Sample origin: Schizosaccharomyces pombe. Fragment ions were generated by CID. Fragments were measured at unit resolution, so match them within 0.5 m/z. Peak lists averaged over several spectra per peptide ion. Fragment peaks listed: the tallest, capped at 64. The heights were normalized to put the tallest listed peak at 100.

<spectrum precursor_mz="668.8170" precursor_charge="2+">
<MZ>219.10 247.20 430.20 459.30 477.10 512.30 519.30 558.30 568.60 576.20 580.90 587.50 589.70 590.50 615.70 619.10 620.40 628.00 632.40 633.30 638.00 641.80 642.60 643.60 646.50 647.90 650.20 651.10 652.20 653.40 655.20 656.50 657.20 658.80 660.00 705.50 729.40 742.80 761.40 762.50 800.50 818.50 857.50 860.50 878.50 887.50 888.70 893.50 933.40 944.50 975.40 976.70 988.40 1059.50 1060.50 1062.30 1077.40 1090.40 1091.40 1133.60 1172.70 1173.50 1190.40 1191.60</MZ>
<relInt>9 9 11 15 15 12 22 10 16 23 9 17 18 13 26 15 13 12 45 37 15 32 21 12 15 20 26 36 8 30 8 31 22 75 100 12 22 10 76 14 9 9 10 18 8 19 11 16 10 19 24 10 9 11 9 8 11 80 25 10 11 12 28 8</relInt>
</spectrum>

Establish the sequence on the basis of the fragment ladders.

Given a precursor m/z of 668.8170 and a charge of 2+, the neutral mass equals 1335.619 Da.

y ladder as read from the C-terminus, with water plus a proton (19.018) as the base:
y? 519.30: +500.28 = residues not identified by this step
y? 632.40: +113.10 = L/I
y? 761.40: +129.00 = E
y? 860.50: +99.10 = V
y? 975.40: +114.90 = D
y? 1090.40: +115.00 = D
The whole peptide (MH+) lies 246.23 above the last y ion, matching a gap that could be D + M, or F + V, or M(+15.99) + V

Beginning at a proton (1.007), read the b ions from the N-terminus:
b2 247.20: +246.19 = a gap that could be D + M, or F + V, or M(+15.99) + V
b4 477.10: +229.90 = a gap that could be D + D, or E + T, or M + V
b5 576.20: +99.10 = V
b7 818.50: +242.30 = a gap that could be E + L/I, or K/Q + N
b8 933.40: +114.90 = D
b9 1062.30: +128.90 = E
b10 1133.60: +71.30 = A
b11 1190.40: +56.80 = G
Difference between MH+ less water and the last b ion: 128.22 = K/Q

Result: [246.19]DDVELDEAG(K/Q), incomplete where a mass is shown. Leu and Ile weigh the same, so both are written L.

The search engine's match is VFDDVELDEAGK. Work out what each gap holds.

246.19 = VF (calculated 246.137)
The whole peptide comes to 1335.619 Da, against 1335.619 measured.

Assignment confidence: confident, 99%
Peak assignments: 519.30 (y5), 632.40 (y6), 761.40 (y7), 860.50 (y8), 975.40 (y9), 1090.40 (y10), 247.20 (b2), 477.10 (b4), 576.20 (b5), 818.50 (b7), 933.40 (b8), 1062.30 (b9), 1133.60 (b10), 1190.40 (b11), 459.30 (b4-H2O), 558.30 (b5-H2O), 800.50 (b7-H2O), 219.10 (a2), 660.00 (precursor-H2O++), 762.50 (y7 isotope), 1091.40 (y10 isotope), 1191.60 (b11 isotope)